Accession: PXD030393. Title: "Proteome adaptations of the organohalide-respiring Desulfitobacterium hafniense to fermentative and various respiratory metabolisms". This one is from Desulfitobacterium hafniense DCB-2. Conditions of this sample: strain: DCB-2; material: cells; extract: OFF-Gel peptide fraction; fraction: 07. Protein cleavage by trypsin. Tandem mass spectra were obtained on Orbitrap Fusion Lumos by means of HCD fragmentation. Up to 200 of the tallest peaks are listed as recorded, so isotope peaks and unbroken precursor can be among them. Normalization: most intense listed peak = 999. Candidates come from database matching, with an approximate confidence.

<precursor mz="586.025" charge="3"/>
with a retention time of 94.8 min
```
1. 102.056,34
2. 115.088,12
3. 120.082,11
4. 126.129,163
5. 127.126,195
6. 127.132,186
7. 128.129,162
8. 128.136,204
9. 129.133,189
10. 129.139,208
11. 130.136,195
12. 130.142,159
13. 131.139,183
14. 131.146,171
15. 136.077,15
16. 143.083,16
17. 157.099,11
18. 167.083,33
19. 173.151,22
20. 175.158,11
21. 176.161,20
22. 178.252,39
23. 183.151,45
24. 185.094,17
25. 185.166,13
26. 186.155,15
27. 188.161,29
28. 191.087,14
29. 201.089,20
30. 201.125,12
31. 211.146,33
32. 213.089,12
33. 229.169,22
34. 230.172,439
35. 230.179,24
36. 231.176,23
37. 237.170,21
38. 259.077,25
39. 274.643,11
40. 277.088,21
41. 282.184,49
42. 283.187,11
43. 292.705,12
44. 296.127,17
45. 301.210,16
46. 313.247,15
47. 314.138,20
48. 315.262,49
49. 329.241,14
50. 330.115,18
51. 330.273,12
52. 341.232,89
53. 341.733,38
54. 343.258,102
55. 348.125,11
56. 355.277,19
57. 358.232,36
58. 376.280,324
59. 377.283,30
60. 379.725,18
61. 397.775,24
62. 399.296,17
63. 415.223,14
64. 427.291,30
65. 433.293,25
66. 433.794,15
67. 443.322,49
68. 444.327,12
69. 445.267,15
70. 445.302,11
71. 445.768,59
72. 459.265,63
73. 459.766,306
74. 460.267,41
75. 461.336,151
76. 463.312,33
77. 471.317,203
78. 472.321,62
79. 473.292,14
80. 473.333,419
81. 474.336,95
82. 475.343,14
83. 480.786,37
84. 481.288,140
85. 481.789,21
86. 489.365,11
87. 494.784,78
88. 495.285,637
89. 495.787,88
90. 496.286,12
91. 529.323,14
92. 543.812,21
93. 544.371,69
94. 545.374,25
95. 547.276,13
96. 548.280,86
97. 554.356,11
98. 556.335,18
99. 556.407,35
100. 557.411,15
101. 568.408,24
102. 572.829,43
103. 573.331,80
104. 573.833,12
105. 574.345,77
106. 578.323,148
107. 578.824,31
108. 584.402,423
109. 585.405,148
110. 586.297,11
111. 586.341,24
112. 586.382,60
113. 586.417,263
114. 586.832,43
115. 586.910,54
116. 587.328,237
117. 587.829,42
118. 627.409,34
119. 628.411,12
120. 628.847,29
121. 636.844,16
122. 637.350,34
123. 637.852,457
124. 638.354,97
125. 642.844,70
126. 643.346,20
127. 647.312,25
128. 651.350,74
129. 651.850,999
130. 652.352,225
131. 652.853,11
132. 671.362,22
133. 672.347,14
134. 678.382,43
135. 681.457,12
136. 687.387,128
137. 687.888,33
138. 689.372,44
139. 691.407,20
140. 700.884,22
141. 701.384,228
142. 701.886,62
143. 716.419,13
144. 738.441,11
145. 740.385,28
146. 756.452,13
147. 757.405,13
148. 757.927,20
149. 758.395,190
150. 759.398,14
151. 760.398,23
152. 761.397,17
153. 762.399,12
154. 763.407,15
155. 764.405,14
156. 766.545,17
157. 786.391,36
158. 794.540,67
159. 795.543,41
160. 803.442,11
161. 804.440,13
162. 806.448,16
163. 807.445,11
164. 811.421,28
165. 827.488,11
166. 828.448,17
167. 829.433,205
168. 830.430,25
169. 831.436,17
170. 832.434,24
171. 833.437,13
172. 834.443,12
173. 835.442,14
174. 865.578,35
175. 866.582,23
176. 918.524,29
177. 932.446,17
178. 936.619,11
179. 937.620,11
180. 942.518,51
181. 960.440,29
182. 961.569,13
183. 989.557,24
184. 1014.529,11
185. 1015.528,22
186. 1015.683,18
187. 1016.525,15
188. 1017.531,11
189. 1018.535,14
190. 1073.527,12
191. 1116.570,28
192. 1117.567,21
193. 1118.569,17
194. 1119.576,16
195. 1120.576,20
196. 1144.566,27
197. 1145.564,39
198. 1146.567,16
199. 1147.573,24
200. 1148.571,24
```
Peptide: [TMT6plex]-AGLIPIAAEM[Oxidation]APK[TMT6plex] (0.99)
PTMs: a TMT 6/10/11-plex tag on the N-terminus, oxidation on M10 and a TMT 6/10/11-plex tag on K13; Theoretical neutral mass: 1755.0370 Da; Matched intensity: 39%; Backbone bonds with an ion: 12 of 12; Protein match: Cobyrinate a,c-diamide synthase (cbiA, Q24Q43); Protein positions: 386-398; Protein's organism: Desulfitobacterium hafniense; Neutral mass: 1755.053 Da; Peptide ends: one end was not made by the enzyme; Residues whose order the peaks leave open: none
What each peak is:
- y1, 376.280
- y2, 473.333
- y2 2+, 237.170
- y3, 544.371
- y4, 691.407
- b1, 301.210
- b2, 358.232
- b3, 471.317
- b4, 584.402
- b5, 681.457
- b6, 794.540
- b7, 865.578
- b8, 936.619
- y4-CH4SO, 627.409
- y5-CH4SO, 756.452
- y6-CH4SO, 827.488
- y9-NH3 2+, 578.323
- a3, 443.322
- a4, 556.407
- a6, 766.545
- int. PIA, 282.184
- int. AEM[Oxidation]-H2O, 330.115
- int. AEM[Oxidation], 348.125
- imm(E), 102.056
- whole tag, 230.172
- reporter ion, 126.129
- reporter ion, 127.126
- reporter ion, 127.132
- reporter ion, 128.129
- reporter ion, 128.136
- reporter ion, 129.133
- reporter ion, 129.139
- reporter ion, 130.136
- reporter ion, 130.142
- reporter ion, 131.139
- reporter ion, 131.146
- whole tag isotope, 231.176
- int. PIA isotope, 283.187
- y1 isotope, 377.283
- a3 isotope, 444.327
- b3 isotope, 472.321
- y2 isotope, 474.336
- y2 2nd isotope, 475.343
- y3 isotope, 545.374
- a4 isotope, 557.411
- y9-NH3 2+ isotope, 578.824
- b4 isotope, 585.405
- y4-CH4SO isotope, 628.411
- b6 isotope, 795.543
- b7 isotope, 866.582
- b8 isotope, 937.620